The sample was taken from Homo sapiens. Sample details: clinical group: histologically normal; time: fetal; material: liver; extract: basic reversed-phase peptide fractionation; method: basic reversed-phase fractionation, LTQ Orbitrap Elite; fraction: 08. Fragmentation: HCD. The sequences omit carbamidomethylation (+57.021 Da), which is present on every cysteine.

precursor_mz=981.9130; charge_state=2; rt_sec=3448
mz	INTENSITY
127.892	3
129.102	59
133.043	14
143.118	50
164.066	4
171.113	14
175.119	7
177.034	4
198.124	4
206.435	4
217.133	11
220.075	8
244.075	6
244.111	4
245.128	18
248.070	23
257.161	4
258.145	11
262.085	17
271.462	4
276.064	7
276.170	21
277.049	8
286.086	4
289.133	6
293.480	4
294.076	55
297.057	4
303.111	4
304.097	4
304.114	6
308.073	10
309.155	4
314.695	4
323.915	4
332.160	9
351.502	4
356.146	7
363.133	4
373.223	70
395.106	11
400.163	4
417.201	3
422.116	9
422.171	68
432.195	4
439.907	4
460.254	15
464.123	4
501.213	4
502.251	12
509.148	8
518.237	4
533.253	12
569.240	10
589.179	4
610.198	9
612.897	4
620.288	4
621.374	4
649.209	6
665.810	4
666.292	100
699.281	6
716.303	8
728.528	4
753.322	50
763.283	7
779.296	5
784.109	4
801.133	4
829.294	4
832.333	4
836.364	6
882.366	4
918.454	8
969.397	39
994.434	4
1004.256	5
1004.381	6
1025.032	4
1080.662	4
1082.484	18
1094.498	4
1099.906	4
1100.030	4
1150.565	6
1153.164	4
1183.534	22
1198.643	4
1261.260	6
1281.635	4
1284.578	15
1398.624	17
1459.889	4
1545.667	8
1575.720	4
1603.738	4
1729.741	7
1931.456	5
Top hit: GISCM[Oxidation]NTTLSESPFKCD
ID confidence: very strong
Molecular formula: C79H127N21O31S3 | Calculated monoisotopic mass: 1961.8169 Da | Precursor error: -2.8 ppm | Intensity explained: 70% | From protein: Inorganic pyrophosphatase (PPA1, Q15181) | Protein positions: 239-255 | Species: Homo sapiens | Observed mass: 1961.811 Da | Order not shown by the fragments: G1-I2, C16-D17
Labelled peaks: 133.043 imm C(cam) | 143.118 a(2) | 171.113 b(2) | 217.133 int PF-CO | 220.075 int SC-CO | 245.128 int PF | 248.070 int SC | 258.145 b(3) | 262.085 int M[Oxidation]N | 276.064 y(2)-H2O | 276.170 int FK | 289.133 int KC | 294.076 y(2) | 304.114 int SES | 308.073 int CM[Oxidation] | 332.160 int SPF | 363.133 int M[Oxidation]NT | 373.223 int PFK | 395.106 int SCM[Oxidation] | 400.163 b(4)-H2O | 417.201 int LSES | 422.116 int CM[Oxidation]N | 422.171 y(3) | 460.254 int SPFK | 501.213 b(5)-CH4SO | 509.148 int SCM[Oxidation]N | 533.253 int PFKC | 569.240 y(4) | 666.292 y(5) | 716.303 b(7)-CH4SO | 753.322 y(6) | 763.283 b(7)-NH3 | 882.366 y(7) | 969.397 y(8) | 994.434 b(9) | 1082.484 y(9) | 1183.534 y(10) | 1284.578 y(11) | 1398.624 y(12) | 1545.667 y(13)